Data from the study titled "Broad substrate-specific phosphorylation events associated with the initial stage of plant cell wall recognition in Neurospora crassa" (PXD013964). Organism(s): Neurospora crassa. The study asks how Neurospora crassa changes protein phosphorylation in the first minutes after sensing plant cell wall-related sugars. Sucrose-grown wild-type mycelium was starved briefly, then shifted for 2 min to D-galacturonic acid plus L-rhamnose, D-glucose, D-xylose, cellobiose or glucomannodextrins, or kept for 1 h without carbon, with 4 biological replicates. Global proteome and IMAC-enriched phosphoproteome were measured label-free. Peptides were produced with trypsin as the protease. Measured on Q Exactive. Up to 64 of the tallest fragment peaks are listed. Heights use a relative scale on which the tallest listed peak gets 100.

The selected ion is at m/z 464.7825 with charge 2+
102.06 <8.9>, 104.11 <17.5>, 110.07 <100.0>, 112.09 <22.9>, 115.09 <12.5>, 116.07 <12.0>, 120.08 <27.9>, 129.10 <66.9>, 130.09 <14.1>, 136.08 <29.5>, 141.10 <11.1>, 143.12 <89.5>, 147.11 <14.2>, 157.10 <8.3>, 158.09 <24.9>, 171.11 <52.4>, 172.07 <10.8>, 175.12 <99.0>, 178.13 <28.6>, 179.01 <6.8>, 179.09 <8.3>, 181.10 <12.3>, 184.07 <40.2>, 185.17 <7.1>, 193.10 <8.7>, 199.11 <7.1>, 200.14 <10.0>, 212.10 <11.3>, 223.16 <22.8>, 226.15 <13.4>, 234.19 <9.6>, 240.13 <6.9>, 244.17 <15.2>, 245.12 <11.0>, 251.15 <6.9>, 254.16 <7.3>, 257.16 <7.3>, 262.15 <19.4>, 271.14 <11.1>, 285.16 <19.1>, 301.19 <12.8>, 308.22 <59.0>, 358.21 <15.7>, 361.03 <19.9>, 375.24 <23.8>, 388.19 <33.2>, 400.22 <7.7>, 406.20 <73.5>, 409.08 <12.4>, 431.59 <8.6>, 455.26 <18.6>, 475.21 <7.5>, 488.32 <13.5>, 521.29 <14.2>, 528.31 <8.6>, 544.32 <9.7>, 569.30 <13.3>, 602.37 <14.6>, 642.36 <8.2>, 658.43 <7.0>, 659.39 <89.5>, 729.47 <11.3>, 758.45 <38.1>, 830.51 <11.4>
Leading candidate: GLVGNIISR
How sure: 0.99
Competing matches: none
Share of listed intensity explained: 38%; Bonds covered: 7 of 8; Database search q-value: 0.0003; From protein: Nucleoside diphosphate kinase (ndk-1, Q9UUY8)
Ion assignments: y1 175.12; y6 659.39; a2 143.12; b2 171.11; y7 758.45; y1-NH3 158.09; y3 375.24; R-NH3 immonium 112.09; y2 262.15; int GNI 285.16; y3-NH3 358.21; y5 602.37; y4 488.32; int VGN 271.14; y2-NH3 245.12; y6-NH3 642.36